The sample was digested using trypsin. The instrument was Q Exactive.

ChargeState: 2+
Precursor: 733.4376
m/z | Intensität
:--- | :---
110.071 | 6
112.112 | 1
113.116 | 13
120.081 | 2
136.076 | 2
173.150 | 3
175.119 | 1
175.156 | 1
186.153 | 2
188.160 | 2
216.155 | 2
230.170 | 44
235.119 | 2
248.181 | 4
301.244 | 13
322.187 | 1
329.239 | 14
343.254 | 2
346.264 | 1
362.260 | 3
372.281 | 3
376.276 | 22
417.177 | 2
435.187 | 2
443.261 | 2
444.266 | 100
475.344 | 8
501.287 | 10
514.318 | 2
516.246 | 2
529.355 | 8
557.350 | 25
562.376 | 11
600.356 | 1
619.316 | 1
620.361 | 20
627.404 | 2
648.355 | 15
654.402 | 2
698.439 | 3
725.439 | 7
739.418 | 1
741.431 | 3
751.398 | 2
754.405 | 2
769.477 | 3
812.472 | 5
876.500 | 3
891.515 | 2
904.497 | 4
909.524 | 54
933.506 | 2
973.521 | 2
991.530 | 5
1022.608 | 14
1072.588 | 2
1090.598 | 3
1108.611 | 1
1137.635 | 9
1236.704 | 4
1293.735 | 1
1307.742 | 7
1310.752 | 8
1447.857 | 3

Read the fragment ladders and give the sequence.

At charge 2+, a precursor m/z of 733.4376 gives a neutral mass of 1464.861 Da.

From the C-terminus, the y series, with water plus one proton (19.018) as its origin:
y1 376.276: +357.258 = K(+229.16)
y2 475.344: +99.068 = V
y3 562.376: +87.032 = S
y4 725.439: +163.063 = Y
y5 812.472: +87.033 = S
y6 909.524: +97.052 = P
y7 1022.608: +113.084 = L/I
y8 1137.635: +115.027 = D
Remainder from the last y ion to MH+: 328.23 = V with the terminal +229.16

b ladder, read from the N-terminal end, beginning with a proton (1.007):
b1 329.239: +328.232 = V with the terminal +229.16
b2 444.266: +115.027 = D
b3 557.350: +113.084 = L/I
b4 654.402: +97.052 = P
b5 741.431: +87.029 = S
b6 904.497: +163.066 = Y
b7 991.530: +87.033 = S
b8 1090.598: +99.068 = V
What is left from the last b ion to MH+ less water: 357.26 = K(+229.16)

[+229.1629]-VDIPSYSVK[+229.1629] matches; calculated mass 1464.859 Da. These steps cannot tell L from I.

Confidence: firm
Peaks accounted for:
  136.076 immonium Y
  230.170 whole tag
  301.244 a1
  329.239 b1
  376.276 y1
  435.187 internal PSYS
  444.266 b2
  475.344 y2
  529.355 a3
  557.350 b3
  562.376 y3
  654.402 b4
  725.439 y4
  741.431 b5
  812.472 y5
  876.500 a6
  891.515 y6-H2O
  904.497 b6
  909.524 y6
  973.521 b7-H2O
  991.530 b7
  1022.608 y7
  1072.588 b8-H2O
  1090.598 b8
  1137.635 y8